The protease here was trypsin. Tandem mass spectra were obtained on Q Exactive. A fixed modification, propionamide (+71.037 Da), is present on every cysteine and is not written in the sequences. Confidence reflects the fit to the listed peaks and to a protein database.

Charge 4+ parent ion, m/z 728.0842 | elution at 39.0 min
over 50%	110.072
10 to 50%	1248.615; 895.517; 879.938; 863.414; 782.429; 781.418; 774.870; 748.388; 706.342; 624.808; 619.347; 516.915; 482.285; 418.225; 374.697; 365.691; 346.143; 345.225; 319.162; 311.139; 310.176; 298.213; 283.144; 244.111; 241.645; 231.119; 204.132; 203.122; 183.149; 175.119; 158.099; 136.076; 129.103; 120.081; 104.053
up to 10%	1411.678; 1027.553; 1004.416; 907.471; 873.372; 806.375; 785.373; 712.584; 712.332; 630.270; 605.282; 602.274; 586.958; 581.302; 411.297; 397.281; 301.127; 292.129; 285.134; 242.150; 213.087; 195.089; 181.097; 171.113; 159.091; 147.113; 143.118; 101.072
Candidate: MVDFHGWMM(ox)PLHYGSQIDEHHAVR
Match probability: 50%
Other candidates: MVDFHGWMM(ox)PLHYGSQLDEHHAVR, 50%
Annotation, taking the likeliest candidate: 175.119 y1 +R | 345.225 y3 +AV | 482.285 y4 +H | 241.645 y4++ | 619.347 y5 +H | 310.176 y5++ | 748.388 y6 +E | 374.697 y6++ | 863.414 y7 +D | 1248.615 y11 | 624.808 y11++ | 1411.678 y12 +Y | 706.342 y12++ | 774.870 y13++ +H | 516.915 y13+++ | 879.938 y15++ +PL | 586.958 y15+++ | 806.375 y20+++ | 231.119 b2 +MV | 346.143 b3 +D | 630.270 b5 +FH | 873.372 b7 +GW | 1004.416 b8 +M | 365.691 y6-H2O++ | 203.122 a2 | 602.274 a5 | 143.118 internal AV-CO | 171.113 internal AV | 195.089 internal HG | 242.150 internal QI | 244.111 internal GW | 285.134 internal FH | 101.072 immonium Q | 104.053 immonium M | 110.072 immonium H | 120.081 immonium F | 136.076 immonium Y | 159.091 immonium W